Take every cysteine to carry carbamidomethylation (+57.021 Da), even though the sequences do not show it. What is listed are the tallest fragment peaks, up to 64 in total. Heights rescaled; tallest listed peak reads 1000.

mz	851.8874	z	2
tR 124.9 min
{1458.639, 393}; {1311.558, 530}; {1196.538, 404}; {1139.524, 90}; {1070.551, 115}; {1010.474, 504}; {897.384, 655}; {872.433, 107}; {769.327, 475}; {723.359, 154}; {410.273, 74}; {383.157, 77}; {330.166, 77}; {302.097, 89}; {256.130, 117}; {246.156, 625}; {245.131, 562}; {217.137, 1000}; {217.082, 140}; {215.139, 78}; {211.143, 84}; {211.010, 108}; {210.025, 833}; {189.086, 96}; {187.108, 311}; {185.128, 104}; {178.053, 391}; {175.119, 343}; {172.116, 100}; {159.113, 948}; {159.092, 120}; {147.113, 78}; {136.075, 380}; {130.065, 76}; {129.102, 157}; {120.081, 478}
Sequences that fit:
#1 MLFDGEIQYNMDAR [0.90]
PTMs: none
Molecular formula: C73H111N19O24S2
Calculated mass: 1701.7491 Da
Error: +6.6 ppm
Cleavages seen: 9 of 13
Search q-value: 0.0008
Precursor neutral mass: 1701.760 Da
What each peak is: y1 at 175.119, y2 at 246.156, y6 at 769.327, y7 at 897.384, y8 at 1010.474, y9 at 1139.524, y10 at 1196.538, y11 at 1311.558, y12 at 1458.639, b2 at 245.131, a2 at 217.137, internal DGE at 302.097, F immonium at 120.081, Y immonium at 136.075

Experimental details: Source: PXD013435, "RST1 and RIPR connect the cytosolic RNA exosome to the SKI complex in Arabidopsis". organism=Arabidopsis thaliana. Recorded for this sample: strain: Col-0; material: flower buds. The digest was prepared with trypsin. The mass spectrometer used for acquisition was Q Exactive.